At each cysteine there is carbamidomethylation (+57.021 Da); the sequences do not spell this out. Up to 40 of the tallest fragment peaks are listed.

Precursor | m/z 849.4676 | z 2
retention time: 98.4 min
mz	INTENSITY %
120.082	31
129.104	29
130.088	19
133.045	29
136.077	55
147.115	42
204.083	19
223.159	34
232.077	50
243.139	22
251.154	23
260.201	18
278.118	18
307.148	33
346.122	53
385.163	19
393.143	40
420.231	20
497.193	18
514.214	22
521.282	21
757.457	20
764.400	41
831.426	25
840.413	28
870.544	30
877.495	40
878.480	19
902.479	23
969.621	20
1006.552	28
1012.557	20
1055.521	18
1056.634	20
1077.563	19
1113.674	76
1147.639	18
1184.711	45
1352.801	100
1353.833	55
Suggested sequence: CANPAAGSVILLENLR
P(correct): 0.99
Modifications: only the fixed ones; Molecular formula: C72H124N22O23S; Monoisotopic mass: 1696.8930 Da; Matched intensity: 38%; Bonds covered: 7 of 15; Measured neutral mass: 1696.921 Da; Cleavage: one end was not made by the enzyme; Residues whose order the peaks leave open: C1-A2, P4-A5, G7-S8, L11-R16
Fragment annotation: 133.045 a1, 204.083 a2, 232.077 b2, 346.122 b3, 497.193 b5-NH3, 514.214 b5, 757.457 y6, 870.544 y7, 969.621 y8, 1113.674 y10, 1184.711 y11, 1352.801 y13

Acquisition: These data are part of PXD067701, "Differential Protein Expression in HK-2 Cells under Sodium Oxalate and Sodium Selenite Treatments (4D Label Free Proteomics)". The sample is from Homo sapiens. The sample: strain: HK-2; material: cells; treatment: sodium oxalate. Enzymatic digestion was performed using trypsin. These are HCD spectra acquired on Q Exactive.